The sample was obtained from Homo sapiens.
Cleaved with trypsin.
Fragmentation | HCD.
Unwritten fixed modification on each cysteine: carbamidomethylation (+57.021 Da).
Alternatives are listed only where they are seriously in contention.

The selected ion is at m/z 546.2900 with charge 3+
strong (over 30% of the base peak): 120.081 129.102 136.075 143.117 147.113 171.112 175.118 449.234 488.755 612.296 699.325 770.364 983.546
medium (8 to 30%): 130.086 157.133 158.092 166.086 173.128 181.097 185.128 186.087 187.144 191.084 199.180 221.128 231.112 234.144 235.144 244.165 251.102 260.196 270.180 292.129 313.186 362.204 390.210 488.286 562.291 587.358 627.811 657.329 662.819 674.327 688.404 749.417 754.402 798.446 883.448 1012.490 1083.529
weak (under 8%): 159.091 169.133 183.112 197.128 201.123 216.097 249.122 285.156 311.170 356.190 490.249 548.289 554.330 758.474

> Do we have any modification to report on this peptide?
Yes, the peptide carries deamidation on Q8.

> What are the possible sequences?
AVVVNAAQ[+0.9840]LASYSQSK
Match probability: 99%

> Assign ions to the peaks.
129.102 y1-H2O, 130.086 y1-NH3, 136.075 imm(Y), 143.117 a2, 147.113 y1, 157.133 LA-CO internal, 158.092 NA-CO internal, 171.112 b2, 185.128 LA internal, 186.087 NA internal, 216.097 SQ internal, 234.144 y2, 251.102 SY internal, 270.180 b3, 285.156 VNA internal, 313.186 VVN internal, 356.190 VNAA internal, 362.204 y3, 449.234 y4, 554.330 b6, 612.296 y5, 699.325 y6, 754.402 b8, 770.364 y7, 883.448 y8, 1012.490 y9, 1083.529 y10

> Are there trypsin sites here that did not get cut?
Zero.

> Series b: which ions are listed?
b2, b3, b6 and b8.

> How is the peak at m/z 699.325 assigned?
The ion observed at m/z 699.325 is y6. It represents the last 6 residues (SYSQSK), charge 1+.